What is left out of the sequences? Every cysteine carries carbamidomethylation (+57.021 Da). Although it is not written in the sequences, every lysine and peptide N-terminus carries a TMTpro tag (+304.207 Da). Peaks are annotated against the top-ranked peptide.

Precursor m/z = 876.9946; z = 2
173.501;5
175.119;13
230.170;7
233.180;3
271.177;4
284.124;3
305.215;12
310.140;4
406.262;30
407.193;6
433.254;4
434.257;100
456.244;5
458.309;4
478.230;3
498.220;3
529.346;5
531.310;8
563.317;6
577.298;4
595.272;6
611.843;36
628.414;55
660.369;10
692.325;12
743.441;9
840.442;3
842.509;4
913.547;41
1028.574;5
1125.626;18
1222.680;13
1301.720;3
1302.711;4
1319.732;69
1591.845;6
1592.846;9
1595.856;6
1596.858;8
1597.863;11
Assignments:
175.119: y1 +R
458.309: y4 +GLL
529.346: y5 +A
628.414: y6 +V
743.441: y7 +D
842.509: y8 +V
913.547: y9 +A
1028.574: y10 +D
1125.626: y11 +P
563.317: y11++
1222.680: y12 +P
611.843: y12++
1319.732: y13 +P
660.369: y13++
434.257: b1 +E
531.310: b2 +P
840.442: b5 +PPD
271.177: y2-NH3
1301.720: y13-H2O
1302.711: y13-NH3
406.262: a1
284.124: int. PDA
310.140: int. PPD
407.193: int. PPPD
478.230: int. PPPDA
498.220: int. PDAVD
577.298: int. PPPDAV
595.272: int. PPDAVD
305.215: tag ion
Putative peptide: EPPPDAVDVAGLLR - 0.99
Modifications: only the fixed ones | Chemical formula: C72[13C]7H130N18[15N]2O24 | Calculated mass: 1751.9742 Da | Error: +0.2 ppm | Share of listed intensity explained: 86% | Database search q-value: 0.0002 | Source protein: Malonyl-CoA-acyl carrier protein transacylase (Mcat, D3ZPF2) | Residues: 25-38 | Residues whose order the peaks leave open: G11-L13

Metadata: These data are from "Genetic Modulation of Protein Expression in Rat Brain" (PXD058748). In terms of species, the sample is from Rattus norvegicus. Conditions of this sample: material: whole brain. The digesting enzyme was trypsin. The spectra come from Orbitrap Fusion, and fragmentation was by HCD.